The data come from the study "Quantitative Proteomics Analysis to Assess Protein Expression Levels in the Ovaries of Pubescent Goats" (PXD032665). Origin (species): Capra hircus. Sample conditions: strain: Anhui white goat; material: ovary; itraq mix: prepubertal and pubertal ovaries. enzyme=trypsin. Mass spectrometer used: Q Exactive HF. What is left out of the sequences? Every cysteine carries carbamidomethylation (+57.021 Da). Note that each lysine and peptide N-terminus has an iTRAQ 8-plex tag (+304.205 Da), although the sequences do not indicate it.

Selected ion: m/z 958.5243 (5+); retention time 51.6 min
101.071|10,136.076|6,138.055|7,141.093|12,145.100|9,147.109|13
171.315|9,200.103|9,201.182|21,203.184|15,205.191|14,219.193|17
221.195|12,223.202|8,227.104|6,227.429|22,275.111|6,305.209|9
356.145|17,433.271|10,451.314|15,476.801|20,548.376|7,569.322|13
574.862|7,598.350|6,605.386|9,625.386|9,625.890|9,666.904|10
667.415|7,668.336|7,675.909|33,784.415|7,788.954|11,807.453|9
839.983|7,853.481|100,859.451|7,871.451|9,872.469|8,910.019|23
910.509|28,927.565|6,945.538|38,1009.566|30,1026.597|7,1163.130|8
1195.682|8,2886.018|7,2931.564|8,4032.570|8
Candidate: QSKPVTTPEEIAQVATISANGDKEIGNIISDAM[Oxidation]K
Confidence: 0.90
Mass error: -9.4 ppm
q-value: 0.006
Fragment matches: y1 (451.314), y2 (598.350), y4 (784.415), y5 (871.451), b1 (433.271), b3^2 (476.801), b5^2 (574.862), b6^2 (625.386), b7^2 (675.909), b9^2 (788.954), b10^2 (853.481), b11^2 (910.019), b12^2 (945.538), b13^2 (1009.566), y3-CH4SO (605.386), b7-H2O^2 (666.904), internal-AQ (200.103), internal-PEE (356.145), immonium Q (101.071), cleaved tag (305.209), b6^2 isotope (625.890)